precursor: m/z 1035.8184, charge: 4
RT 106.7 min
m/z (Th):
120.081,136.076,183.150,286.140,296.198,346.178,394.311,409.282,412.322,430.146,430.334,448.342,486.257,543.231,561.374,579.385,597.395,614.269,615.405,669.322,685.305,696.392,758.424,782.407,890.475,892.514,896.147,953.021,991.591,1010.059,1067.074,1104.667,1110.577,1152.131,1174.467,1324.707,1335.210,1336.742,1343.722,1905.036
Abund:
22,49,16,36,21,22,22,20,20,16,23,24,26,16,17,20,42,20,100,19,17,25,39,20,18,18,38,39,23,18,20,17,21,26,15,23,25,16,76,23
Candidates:
1. VADLSPIPVVLYSVPANTGLDLPVDAVVTLSQHPNIVGMK as its M+1 isotope 90%
PTMs: none; Formula: C188H308N46O56S; Share of listed intensity explained: 54%; Taxon: Homo sapiens; Order taken from the database: V1-D3, L4-S5, P6-I7, P8-V9, Y12-V14, P15-T18, G19-L20, D21-L22, P23-V28, T29-L30, S31-H33, P34-K40
Peaks accounted for: y26²⁺ (1343.722), immonium Y (136.076), y7 (758.424), y18²⁺ (953.021), y26³⁺ (896.147), b3 (286.140), y22²⁺ (1152.131), b5 (486.257), y26-NH3²⁺ (1335.210), b7 (696.392), y18 (1905.036), b10 (991.591), y12 (1324.707), internal PVV (296.198), y10 (1110.577), y20²⁺ (1067.074), internal IPVV (409.282), b9 (892.514), b11 (1104.667), b13-H2O (1336.742)

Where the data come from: Taxonomy: Homo sapiens. Recorded for this sample: material: kidney tissue; method: LC-MS/MS, Q Exactive HF. The peptides come from proteins digested with trypsin. Fragmentation mode: HCD.